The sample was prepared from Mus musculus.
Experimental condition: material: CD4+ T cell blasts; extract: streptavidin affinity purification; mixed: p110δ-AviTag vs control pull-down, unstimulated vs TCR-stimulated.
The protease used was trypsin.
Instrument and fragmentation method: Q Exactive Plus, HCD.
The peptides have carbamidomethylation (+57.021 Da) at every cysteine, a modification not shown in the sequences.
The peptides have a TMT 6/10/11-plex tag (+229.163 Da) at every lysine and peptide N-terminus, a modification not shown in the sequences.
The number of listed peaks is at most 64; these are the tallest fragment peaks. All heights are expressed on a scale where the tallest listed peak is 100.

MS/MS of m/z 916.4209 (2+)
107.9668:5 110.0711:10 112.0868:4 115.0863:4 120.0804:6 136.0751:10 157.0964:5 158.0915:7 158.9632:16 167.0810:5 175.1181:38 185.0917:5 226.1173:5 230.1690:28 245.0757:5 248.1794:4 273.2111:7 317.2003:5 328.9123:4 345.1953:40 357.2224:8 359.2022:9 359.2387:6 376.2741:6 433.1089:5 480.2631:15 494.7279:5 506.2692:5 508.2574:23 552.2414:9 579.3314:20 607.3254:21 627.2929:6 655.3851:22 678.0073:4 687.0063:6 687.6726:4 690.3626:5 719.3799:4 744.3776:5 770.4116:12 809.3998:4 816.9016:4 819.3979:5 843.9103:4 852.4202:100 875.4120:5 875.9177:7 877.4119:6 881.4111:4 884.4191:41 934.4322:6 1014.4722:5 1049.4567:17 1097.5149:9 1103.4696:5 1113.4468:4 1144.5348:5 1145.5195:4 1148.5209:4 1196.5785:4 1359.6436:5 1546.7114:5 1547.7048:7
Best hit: DYVM[+15.9949]EDDVNM[+15.9949]AIR 99%
Formula: C73[13C]4H123N18[15N]O28S2; Mass error: -3.2 ppm; Backbone bonds with an ion: 7 of 12; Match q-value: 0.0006; Protein's organism: Mus musculus; Precursor neutral mass: 1830.827 Da
Fragment assignments: 112.0868 imm. R-17 | 136.0751 imm. Y | 158.0915 y1-17 | 175.1181 y1 | 230.1690 intact tag | 317.2003 a1 | 345.1953 b1 | 359.2387 y3 | 480.2631 a2 | 506.2692 y4 | 508.2574 b2 | 579.3314 a3 | 607.3254 b3 | 655.3851 y6-64 | 690.3626 b4-64 | 719.3799 y6 | 770.4116 y7-64 | 819.3979 b5-64 | 884.4191 p-64(2+) | 934.4322 b6-64 | 1014.4722 y9-64 | 1049.4567 b7-64 | 1113.4468 b7 | 1148.5209 b8-64